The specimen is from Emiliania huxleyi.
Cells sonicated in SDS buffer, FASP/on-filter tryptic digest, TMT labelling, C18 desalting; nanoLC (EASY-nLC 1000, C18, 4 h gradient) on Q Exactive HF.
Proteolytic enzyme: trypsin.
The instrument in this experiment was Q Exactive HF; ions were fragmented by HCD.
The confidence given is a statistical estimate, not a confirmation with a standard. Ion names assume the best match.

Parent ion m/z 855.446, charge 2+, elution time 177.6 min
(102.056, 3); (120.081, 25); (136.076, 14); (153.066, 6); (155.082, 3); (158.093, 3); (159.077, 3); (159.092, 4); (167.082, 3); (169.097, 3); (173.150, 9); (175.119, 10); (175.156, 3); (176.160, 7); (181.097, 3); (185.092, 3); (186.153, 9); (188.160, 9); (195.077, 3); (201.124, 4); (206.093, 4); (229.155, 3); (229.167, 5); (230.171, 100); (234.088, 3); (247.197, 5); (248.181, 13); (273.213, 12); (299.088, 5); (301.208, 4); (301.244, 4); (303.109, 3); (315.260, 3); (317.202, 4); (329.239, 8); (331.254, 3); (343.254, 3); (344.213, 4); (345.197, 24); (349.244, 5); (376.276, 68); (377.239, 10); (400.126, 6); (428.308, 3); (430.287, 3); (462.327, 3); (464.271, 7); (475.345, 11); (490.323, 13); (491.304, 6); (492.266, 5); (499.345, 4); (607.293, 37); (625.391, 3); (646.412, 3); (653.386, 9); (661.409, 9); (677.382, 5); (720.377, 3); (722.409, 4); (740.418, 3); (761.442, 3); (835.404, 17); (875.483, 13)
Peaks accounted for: 376.276 y1 +K[+229.1629]; 491.304 y2 +D; 677.382 y3 +W; 875.483 y5 +PT; 345.197 b1 +[+229.1629]-D; 492.266 b2 +F; 607.293 b3 +D; 720.377 b4 +I; 835.404 b5 +D; 317.202 a1; 464.271 a2; 120.081 immonium F; 159.092 immonium W; 230.171 tag ion
Peptide: [+229.1629]-DFDIDPTWDK[+229.1629] - firm, 99%
Modified residues: a TMT 6/10/11-plex tag on the N-terminus and a TMT 6/10/11-plex tag on K10
Elemental formula: C73[13C]8H118N14[15N]2O24
Monoisotopic mass: 1708.8714 Da
Cleavages seen: 8 of 9
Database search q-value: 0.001
Observed mass: 1708.877 Da